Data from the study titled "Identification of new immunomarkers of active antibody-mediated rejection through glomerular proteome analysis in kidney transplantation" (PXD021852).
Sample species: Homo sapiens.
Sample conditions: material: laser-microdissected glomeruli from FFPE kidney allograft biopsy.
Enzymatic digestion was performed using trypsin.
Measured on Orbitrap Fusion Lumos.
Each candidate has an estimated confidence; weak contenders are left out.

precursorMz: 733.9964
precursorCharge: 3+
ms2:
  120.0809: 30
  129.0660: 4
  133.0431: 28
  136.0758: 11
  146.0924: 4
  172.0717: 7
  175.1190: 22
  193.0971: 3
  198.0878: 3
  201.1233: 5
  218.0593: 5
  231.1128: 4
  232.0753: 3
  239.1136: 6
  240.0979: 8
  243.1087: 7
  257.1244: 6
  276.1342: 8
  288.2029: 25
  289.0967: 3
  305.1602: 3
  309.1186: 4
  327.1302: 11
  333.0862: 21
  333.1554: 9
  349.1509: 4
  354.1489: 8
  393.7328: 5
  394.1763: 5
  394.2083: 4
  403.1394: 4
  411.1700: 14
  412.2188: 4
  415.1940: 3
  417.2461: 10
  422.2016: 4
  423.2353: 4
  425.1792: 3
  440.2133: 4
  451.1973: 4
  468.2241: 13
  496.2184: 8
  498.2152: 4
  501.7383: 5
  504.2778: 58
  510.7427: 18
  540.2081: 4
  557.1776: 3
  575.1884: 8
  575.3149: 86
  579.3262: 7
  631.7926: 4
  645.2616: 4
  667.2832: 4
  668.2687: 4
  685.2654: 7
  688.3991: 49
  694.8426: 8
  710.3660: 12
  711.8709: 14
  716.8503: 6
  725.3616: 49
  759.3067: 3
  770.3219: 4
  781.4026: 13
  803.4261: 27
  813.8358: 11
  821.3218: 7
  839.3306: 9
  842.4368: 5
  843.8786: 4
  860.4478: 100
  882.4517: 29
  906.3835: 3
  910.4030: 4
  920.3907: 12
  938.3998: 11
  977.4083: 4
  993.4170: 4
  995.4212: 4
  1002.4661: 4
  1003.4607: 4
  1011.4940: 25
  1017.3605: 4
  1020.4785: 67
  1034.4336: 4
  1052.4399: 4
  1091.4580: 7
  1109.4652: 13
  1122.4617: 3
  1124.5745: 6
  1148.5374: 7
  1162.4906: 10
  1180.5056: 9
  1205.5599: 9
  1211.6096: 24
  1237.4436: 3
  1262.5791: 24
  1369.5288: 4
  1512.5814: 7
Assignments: y1+ 175.1190, y2+ 288.2029, y3+ 417.2461, y4+ 504.2778, y5+ 575.3149, y6+ 688.3991, y7+ 803.4261, y8+ 860.4478, y9+ 1020.4785, y9++ 510.7427, y11+ 1148.5374, y12+ 1205.5599, y13+ 1262.5791, y13++ 631.7926, b2+ 129.0660, b3+ 276.1342, b4+ 333.1554, b5+ 496.2184, b7+ 668.2687, b10+ 839.3306, b11+ 938.3998, b12+ 995.4212, b13+ 1052.4399, b14+ 1109.4652, b15+ 1180.5056, b18+ 1512.5814, y8-H2O+ 842.4368, y9-H2O+ 1002.4661, y9-NH3+ 1003.4607, y9-H2O++ 501.7383, y19-H2O++ 843.8786, b10-H2O+ 821.3218, b11-H2O+ 920.3907, b12-H2O+ 977.4083, b13-H2O+ 1034.4336, b14-H2O+ 1091.4580, b15-H2O+ 1162.4906, a4+ 305.1602, a5+ 468.2241, a11+ 910.4030, int(GGG) 172.0717, int(C[Carbamidomethyl]G) 218.0593, int(AC[Carbamidomethyl]) 232.0753, int(GGGA) 243.1087, int(GAC[Carbamidomethyl]) 289.0967, int(C[Carbamidomethyl]GD) 333.0862, int(FGYG) 425.1792, imm. F 120.0809, imm. C(cam) 133.0431, imm. Y 136.0758
Call: GAFGYGN[Deamidated]GGGVGGGAC[Carbamidomethyl]GDLASEIR
Confidence: 0.95
Modifications: deamidation on N7 and carbamidomethylation on C16 | Monoisotopic mass: 2198.9651 Da | Precursor error: +1.0 ppm | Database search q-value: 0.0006 | From protein: V-set and immunoglobulin domain-containing protein 8 (VSIG8, P0DPA2) | Taxon: Homo sapiens